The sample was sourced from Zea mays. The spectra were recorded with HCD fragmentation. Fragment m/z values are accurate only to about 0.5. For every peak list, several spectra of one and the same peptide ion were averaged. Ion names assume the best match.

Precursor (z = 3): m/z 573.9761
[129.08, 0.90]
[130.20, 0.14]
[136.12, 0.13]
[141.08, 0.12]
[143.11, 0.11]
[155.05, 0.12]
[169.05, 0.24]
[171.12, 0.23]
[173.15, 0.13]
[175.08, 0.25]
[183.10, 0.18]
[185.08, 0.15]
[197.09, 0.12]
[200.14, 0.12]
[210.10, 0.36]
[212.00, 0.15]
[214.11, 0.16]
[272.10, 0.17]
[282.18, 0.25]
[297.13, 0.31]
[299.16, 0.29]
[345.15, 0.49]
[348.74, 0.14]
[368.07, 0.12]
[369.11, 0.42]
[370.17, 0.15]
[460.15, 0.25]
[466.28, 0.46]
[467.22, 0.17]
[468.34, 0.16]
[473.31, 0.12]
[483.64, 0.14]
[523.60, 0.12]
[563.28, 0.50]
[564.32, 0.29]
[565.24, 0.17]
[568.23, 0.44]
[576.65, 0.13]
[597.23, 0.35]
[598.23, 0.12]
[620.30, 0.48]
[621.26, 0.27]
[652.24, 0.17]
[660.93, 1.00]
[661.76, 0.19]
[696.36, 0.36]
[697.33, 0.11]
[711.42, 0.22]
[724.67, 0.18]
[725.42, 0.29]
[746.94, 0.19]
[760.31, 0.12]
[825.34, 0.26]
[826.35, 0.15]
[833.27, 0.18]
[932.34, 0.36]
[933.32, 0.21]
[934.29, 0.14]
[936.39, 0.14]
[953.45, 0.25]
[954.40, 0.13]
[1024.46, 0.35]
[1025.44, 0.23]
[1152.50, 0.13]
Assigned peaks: 175.08 is y1 +R | 345.15 is y3 +GL | 173.15 is y3 2+ | 460.15 is y4 +D | 597.23 is y5 +H | 825.34 is y7 +EV | 953.45 is y8 +Q | 1152.50 is y10 +QA | 576.65 is y10 2+ | 660.93 is y12 2+ +PA | 711.42 is y13 2+ +T | 746.94 is y14 2+ +A | 299.16 is b3 +KVA | 936.39 is y8-NH3 | 210.10 is b2-H2O | 200.14 is a2 | 348.74 is b7 2+ or y6 2+ | 696.36 is y6 or b7 | 1024.46 is y9 or b10 | 598.23 is y5 iso1 | 826.35 is y7 iso1 | 954.40 is y8 iso1
Peptide call: KVATPAQAQEVHDGLR (99%)
Chemical formula: C73H122N24O24
Bonds covered: 10 of 15
Residues the ladder does not order: K1-V2, P5-A6, Q7-A8, E10-V11, G14-L15